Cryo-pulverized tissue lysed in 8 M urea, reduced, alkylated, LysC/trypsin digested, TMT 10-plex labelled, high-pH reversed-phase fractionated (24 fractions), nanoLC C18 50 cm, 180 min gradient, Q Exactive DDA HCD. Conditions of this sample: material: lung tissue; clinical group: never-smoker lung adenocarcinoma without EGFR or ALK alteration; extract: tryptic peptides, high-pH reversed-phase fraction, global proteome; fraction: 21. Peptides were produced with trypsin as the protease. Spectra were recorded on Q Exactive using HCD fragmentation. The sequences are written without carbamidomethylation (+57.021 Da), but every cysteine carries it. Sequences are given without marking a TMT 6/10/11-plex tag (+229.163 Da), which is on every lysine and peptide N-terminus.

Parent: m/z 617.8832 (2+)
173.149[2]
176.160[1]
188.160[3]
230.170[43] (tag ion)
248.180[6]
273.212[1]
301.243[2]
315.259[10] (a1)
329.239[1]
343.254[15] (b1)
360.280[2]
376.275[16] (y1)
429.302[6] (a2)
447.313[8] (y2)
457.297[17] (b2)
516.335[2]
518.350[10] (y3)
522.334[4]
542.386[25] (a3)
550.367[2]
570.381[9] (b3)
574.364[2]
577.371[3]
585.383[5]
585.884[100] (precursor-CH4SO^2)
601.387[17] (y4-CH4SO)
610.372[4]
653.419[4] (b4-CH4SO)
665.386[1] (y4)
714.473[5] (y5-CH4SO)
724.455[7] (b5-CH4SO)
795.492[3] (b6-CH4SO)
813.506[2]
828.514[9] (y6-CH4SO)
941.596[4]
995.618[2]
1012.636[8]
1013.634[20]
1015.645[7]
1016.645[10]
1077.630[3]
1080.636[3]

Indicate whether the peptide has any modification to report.
Yes. Reportable: oxidation on M4.

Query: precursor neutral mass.
By the relation M = (m/z − 1.00728) × 2, M is 1233.752 Da.

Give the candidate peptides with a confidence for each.
LNIM[+15.9949]AAK [very high]

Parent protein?
Catenin alpha-1 (CTNNA1, P35221), residues 187 to 193.